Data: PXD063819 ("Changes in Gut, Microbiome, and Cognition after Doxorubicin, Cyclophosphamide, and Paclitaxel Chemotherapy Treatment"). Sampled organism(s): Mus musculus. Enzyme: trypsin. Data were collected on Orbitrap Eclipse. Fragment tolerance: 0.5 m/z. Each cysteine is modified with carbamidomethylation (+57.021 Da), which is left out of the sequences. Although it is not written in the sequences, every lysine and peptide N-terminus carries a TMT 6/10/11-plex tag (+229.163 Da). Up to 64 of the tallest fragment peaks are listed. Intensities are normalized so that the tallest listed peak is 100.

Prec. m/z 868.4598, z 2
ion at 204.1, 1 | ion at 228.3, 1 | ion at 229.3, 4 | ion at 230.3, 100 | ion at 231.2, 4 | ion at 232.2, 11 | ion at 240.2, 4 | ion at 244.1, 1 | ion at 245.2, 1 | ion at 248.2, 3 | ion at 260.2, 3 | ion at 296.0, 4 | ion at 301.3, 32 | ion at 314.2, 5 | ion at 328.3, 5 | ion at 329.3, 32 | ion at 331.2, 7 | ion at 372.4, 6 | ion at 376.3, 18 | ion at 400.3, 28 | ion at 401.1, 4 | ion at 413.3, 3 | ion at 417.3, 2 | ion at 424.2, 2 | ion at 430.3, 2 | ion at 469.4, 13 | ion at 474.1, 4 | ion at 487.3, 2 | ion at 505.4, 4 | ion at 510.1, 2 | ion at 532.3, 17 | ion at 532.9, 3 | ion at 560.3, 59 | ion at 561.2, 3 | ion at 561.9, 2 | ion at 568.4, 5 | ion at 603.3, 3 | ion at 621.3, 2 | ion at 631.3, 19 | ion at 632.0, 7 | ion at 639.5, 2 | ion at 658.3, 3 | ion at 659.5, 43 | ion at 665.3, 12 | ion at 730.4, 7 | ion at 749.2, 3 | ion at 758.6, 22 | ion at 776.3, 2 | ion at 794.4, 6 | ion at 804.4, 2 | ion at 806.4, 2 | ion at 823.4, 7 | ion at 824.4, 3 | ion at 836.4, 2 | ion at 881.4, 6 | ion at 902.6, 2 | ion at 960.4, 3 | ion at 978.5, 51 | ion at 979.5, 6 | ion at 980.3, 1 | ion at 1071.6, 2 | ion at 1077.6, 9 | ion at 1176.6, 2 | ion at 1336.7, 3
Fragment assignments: [(376.3, "y(1) +K"), (505.4, "y(2) +E"), (665.3, "y(3) +C"), (794.4, "y(4) +E"), (881.4, "y(5) +S"), (978.5, "y(6) +P"), (1077.6, "y(7) +V"), (1336.7, "y(9) +CV"), (329.3, "b(1) +V"), (400.3, "b(2) +A"), (560.3, "b(3) +C"), (659.5, "b(4) +V"), (758.6, "b(5) +V"), (1071.6, "b(8) +PSE"), (487.3, "y(2)-H2O"), (776.3, "y(4)-H2O"), (960.4, "y(6)-H2O"), (301.3, "a(1)"), (372.4, "a(2)"), (532.3, "a(3)"), (631.3, "a(4)"), (730.4, "a(5)"), (401.1, "b(2) isotope"), (561.2, "b(3) isotope"), (979.5, "y(6) isotope")]
Rank 1: VACVVPSECEK
P(correct): 99%
Next best: none in contention
Mods: only the fixed ones; Elemental formula: C68[13C]8H128N16[15N]2O23S2; Theoretical neutral mass: 1734.9050 Da; Precursor error: +0.0 ppm; Intensity explained: 63%; From protein: Solute carrier family 5 member 4B (Slc5a4b, Q91ZP4); Neutral mass: 1734.905 Da; Residues the ladder does not order: none